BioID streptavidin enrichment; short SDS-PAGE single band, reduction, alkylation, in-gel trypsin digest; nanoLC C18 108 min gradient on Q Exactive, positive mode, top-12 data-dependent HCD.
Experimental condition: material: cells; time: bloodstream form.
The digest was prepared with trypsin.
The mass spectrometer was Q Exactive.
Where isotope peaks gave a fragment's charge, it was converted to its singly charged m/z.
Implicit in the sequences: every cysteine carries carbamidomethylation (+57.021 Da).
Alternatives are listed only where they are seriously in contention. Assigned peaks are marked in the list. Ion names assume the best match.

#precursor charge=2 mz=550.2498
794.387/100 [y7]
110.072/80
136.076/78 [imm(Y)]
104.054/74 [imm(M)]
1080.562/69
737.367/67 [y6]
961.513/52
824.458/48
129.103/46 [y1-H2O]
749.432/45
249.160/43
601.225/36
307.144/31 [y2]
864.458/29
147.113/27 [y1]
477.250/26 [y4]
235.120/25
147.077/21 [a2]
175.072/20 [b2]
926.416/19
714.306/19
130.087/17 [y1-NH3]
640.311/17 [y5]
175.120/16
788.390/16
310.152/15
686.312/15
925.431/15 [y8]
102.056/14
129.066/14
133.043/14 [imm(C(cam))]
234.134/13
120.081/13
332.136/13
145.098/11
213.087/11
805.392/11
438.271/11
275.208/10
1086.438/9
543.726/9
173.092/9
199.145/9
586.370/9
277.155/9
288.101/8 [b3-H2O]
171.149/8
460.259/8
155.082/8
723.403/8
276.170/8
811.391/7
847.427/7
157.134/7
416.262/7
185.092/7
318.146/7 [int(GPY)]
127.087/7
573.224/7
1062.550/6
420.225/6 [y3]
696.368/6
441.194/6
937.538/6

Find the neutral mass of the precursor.
Neutral mass = 2 × (m/z − 1.00728) = 1098.485 Da.

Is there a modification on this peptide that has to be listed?
None to report.

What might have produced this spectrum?
* SSMGPYGLCK: 99%

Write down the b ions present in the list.
b2.

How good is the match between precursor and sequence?
The computed m/z is 550.2492; the error is therefore +1.1 ppm.